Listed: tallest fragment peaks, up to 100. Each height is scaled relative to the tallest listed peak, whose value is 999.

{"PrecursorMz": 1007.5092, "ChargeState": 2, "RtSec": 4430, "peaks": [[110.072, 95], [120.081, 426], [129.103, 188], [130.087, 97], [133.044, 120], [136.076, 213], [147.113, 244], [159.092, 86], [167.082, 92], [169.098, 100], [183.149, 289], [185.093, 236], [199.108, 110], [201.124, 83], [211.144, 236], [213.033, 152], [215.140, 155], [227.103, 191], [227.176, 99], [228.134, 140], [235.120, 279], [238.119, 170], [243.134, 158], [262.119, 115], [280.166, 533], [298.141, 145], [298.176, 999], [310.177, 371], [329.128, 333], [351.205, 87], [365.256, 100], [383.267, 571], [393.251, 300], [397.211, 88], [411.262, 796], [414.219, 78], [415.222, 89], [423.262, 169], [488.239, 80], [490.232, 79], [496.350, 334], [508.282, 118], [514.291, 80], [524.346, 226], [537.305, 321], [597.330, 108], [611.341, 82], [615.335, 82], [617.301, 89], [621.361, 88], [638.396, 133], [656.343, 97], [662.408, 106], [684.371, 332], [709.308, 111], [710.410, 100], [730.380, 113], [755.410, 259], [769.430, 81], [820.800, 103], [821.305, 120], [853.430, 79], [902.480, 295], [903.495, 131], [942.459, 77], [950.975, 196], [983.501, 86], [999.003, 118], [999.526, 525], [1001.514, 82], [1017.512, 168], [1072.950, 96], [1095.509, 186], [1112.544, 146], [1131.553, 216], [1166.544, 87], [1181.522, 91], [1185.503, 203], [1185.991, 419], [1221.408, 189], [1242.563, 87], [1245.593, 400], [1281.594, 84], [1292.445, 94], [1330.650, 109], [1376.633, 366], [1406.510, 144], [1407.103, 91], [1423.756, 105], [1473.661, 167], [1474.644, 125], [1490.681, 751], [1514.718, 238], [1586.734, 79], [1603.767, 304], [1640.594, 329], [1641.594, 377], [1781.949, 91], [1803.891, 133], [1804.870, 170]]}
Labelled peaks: Imm-F = 120.081 | y1-H2O = 129.103 | y1-NH3 = 130.087 | Imm-Y = 136.076 | y1 = 147.113 | int. PS-H2O = 167.082 | a2 = 183.149 | int. PS = 185.093 | int. SL = 201.124 | b2 = 211.144 | int. LI = 227.176 | int. IN = 228.134 | int. FN = 262.119 | b3-H2O = 280.166 | b3 = 298.176 | y2 = 310.177 | a4 = 383.267 | b4-H2O = 393.251 | b4 = 411.262 | y3 = 423.262 | a5 = 496.350 | b5 = 524.346 | y4 = 537.305 | b6-NH3 = 621.361 | b6 = 638.396 | int. PSLINM = 656.343 | y5 = 684.371 | y6 = 755.410 | b7 = 769.430 | y7 = 902.480 | y16-NH3^2+ = 942.459 | y16^2+ = 950.975 | parent-NH3^2+ = 999.003 | y8 = 1017.512 | b10-NH3 = 1095.509 | b10 = 1112.544 | y9 = 1131.553 | y10 = 1245.593 | b12 = 1330.650 | y11 = 1376.633 | y12-NH3 = 1473.661 | y12 = 1490.681 | y13-NH3 = 1586.734 | y13 = 1603.767 | y15 = 1803.891
Plausible peptides:
#1 LPSLINMNNDFAFNLYK (near certain)
Calculated monoisotopic mass: 2013.0030 Da
Precursor mass error: +0.4 ppm
Intensity explained: 60%
Species: Danio rerio
Measured neutral mass: 2013.004 Da
Residues the ladder does not order: none

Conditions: The specimen is from Danio rerio. GI tract homogenized in 1% SDS with sonication; proteins run ~2 cm into 12% SDS-PAGE, in-gel reduction, alkylation and trypsin digestion; peptides extracted with formic acid/acetonitrile; label-free LC-MS/MS on Q Exactive HF. Sample conditions: material: gastrointestinal tract. Proteolysis: trypsin. Precursors were fragmented using HCD; instrument: Q Exactive HF.